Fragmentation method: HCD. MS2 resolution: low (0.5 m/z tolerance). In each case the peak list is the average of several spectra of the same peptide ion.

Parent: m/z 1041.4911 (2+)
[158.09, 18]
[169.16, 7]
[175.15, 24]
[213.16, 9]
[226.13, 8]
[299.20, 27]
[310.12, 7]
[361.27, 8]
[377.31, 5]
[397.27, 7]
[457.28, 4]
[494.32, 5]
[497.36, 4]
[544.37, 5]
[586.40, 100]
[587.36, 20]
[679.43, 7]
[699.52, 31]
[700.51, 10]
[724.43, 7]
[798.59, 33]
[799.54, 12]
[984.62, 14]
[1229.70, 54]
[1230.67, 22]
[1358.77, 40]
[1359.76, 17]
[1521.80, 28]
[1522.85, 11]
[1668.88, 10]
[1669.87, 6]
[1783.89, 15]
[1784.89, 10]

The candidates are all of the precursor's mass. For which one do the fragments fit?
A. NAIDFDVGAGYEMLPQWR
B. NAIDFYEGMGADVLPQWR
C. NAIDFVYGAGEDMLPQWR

Answer B: NAIDFYEGMGADVLPQWR. Matched b and y ions: 9 for A, 14 for B and 9 for C.

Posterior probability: 0.99
Identified fragments: 175.15 y1, 361.27 y2, 586.40 y4, 699.52 y5, 798.59 y6, 984.62 y8, 1229.70 y11, 1358.77 y12, 1521.80 y13, 1668.88 y14, 1783.89 y15, 299.20 b3, 724.43 b6, 169.16 b2-NH3, 397.27 b4-NH3, 544.37 b5-NH3, 158.09 a2 or y1-NH3, 587.36 y4 M+1, 700.51 y5 M+1, 799.54 y6 M+1, 1230.67 y11 M+1, 1359.76 y12 M+1, 1522.85 y13 M+1, 1669.87 y14 M+1, 1784.89 y15 M+1